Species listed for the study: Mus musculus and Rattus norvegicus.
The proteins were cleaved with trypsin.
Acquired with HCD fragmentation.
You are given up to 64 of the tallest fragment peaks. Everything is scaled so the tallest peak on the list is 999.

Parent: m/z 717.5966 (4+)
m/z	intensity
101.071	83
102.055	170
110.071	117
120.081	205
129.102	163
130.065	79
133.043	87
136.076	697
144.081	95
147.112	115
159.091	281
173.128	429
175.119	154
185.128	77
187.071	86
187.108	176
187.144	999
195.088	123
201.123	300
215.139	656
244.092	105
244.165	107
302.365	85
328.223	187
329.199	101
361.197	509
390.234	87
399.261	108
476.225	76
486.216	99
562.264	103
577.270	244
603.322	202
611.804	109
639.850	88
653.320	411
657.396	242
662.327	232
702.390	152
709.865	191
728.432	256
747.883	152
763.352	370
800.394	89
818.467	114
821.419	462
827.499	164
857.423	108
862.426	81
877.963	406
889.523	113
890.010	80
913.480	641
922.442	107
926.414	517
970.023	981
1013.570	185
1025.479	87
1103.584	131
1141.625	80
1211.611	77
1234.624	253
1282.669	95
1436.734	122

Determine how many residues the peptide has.
Its length is 24 residues.

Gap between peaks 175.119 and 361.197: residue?
Gap 186.078: tryptophan (W), residue mass 186.079.

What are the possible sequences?
GHEFLSHPFAVTLYGGEVYWTDWR - 99%

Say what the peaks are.
102.055 = imm(E) | 110.071 = imm(H) | 120.081 = imm(F) | 136.076 = imm(Y) | 159.091 = imm(W) | 175.119 = y1 | 195.088 = b2 | 244.092 = int(GGE) | 361.197 = y2 | 476.225 = y3 | 562.264 = b10^2+ | 577.270 = y4 | 611.804 = b11^2+ | 662.327 = b12^2+ | 709.865 = b13-18^2+ | 763.352 = y5 | 800.394 = b14^2+ | 857.423 = b16^2+ | 926.414 = y6 | 1025.479 = y7 | 1436.734 = b13
Probable co-eluting peptide: TLLALFTDHQWVAPAVATAK (3+, m/z 718.40): 147.112 = y1 | 215.139 = b2 | 328.223 = b3 | 390.234 = y4 | 399.261 = b4 | 657.396 = y7 | 728.432 = y8 | 827.499 = y9 | 1013.570 = y10 | 1141.625 = y11